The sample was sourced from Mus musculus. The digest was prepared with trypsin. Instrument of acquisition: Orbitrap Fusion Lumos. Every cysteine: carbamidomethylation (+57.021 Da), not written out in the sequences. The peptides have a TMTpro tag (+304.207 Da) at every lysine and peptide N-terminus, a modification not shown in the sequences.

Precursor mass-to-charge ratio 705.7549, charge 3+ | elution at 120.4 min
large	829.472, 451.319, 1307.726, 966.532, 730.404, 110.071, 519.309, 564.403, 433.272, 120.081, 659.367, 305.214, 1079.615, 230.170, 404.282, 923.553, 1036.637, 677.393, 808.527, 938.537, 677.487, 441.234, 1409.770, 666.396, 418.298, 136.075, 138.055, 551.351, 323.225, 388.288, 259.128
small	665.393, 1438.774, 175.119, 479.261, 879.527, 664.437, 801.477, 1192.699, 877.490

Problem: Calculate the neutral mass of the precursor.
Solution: Multiplying (m/z − 1.00728) by 3 gives a neutral mass of 2114.243 Da.

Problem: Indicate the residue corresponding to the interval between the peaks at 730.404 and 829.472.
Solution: The gap comes to 99.068. The residue that fits is valine (V), residue mass 99.068.

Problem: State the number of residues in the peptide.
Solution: A total of 13 residues.

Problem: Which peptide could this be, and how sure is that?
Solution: QPEAVHLLDMILK
P(correct): 0.99

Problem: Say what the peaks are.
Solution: 451.319 [y1+], 564.403 [y2+], 677.487 [y3+], 808.527 [y4+], 923.553 [y5+], 1036.637 [y6+], 433.272 [b1+], 659.367 [b3+], 730.404 [b4+], 829.472 [b5+], 966.532 [b6+], 1079.615 [b7+], 1192.699 [b8+], 1307.726 [b9+], 1438.774 [b10+], 801.477 [a5+], 938.537 [a6+], 479.261 [int(HLLD)], 110.071 [imm(H)], 305.214 [tag ion]

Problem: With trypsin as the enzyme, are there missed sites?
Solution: It has none.